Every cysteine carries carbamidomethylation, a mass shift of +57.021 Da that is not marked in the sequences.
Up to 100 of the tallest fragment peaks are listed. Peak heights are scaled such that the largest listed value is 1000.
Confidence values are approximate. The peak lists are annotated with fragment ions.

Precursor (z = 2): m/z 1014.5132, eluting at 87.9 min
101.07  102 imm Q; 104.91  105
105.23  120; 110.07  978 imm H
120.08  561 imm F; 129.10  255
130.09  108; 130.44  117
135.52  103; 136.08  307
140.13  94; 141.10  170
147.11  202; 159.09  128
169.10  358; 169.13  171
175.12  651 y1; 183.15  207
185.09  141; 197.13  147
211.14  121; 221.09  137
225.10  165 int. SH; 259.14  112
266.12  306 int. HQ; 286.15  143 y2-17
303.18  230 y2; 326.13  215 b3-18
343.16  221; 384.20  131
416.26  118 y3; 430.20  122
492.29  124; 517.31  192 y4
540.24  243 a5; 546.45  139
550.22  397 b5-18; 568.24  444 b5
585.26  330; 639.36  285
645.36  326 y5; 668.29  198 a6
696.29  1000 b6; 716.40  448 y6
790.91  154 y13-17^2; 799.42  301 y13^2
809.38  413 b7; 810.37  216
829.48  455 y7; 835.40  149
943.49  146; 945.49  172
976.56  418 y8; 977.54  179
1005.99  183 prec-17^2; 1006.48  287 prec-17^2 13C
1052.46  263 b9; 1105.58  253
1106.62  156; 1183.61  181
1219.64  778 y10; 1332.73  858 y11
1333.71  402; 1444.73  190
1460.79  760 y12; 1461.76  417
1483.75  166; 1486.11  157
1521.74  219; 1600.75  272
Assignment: [Formyl]-DLSSHQLNEFLAQTLQR
Confidence in the match: good
Molecular formula: C87H138N26O30 | Monoisotopic mass: 2027.0072 Da | Error: +2.3 ppm | Share of listed intensity explained: 60% | Bonds covered: 12 of 16 | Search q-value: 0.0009 | Protein match: Leukotriene A-4 hydrolase (LTA4H, P09960) | Position in protein: 494-510 | Taxon: Homo sapiens | Residues whose order the peaks leave open: D1-S4, N8-E9

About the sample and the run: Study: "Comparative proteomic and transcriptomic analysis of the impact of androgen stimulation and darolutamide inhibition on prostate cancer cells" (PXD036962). The origin of the sample is Homo sapiens. Sample details: strain: VCaP; material: prostate cancer cell line. Protein digestion was performed with trypsin. Instrument: Q Exactive Plus (fragmentation by HCD).